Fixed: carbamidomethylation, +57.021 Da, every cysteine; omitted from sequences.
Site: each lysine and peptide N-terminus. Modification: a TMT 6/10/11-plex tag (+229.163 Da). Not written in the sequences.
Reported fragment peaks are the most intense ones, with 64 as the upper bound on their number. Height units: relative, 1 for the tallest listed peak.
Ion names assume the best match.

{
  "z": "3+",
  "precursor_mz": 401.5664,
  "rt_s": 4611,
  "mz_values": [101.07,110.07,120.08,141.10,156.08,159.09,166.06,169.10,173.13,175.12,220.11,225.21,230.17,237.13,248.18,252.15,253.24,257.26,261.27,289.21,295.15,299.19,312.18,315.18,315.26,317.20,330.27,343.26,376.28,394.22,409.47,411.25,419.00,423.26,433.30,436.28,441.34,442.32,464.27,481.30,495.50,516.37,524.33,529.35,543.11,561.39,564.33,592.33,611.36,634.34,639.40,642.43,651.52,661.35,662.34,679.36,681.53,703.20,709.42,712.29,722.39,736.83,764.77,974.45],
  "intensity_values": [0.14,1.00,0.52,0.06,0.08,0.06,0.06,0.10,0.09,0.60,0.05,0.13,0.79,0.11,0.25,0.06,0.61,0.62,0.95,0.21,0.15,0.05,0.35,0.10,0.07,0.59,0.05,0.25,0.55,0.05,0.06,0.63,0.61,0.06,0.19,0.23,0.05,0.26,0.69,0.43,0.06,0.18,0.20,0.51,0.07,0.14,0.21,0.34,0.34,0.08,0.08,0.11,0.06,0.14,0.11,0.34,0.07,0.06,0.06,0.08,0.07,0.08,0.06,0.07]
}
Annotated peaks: 175.12 [y1] | 312.18 [y2] | 411.25 [y3] | 524.33 [y4] | 611.36 [y5] | 317.20 [b1] | 464.27 [b2] | 592.33 [b3] | 679.36 [b4] | 295.15 [y2-NH3] | 394.22 [y3-NH3] | 722.39 [y6-NH3] | 661.35 [b4-H2O] | 662.34 [b4-NH3] | 289.21 [a1] | 436.28 [a2] | 564.33 [a3] | 237.13 [VH internal] | 101.07 [imm. Q] | 110.07 [imm. H] | 120.08 [imm. F] | 230.17 [tag ion]
Peptide call: SFQSLVHR
Estimated probability: 99%
Lower-ranked matches: nothing close
Explained intensity: 50%
Bonds covered: 7 of 7
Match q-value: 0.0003
Stretches of unproven order: none

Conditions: The sample is from Mytilus galloprovincialis. Sample details: run type: fraction series; material: gills; mixed conditions: control, solvent control (acetone) and TDCPP 10 µg/L at 7 and 28 days; extract: high pH reversed-phase peptide fraction; fraction: fraction 8. For digestion, trypsin was used. Instrument for these spectra: LTQ Orbitrap Elite.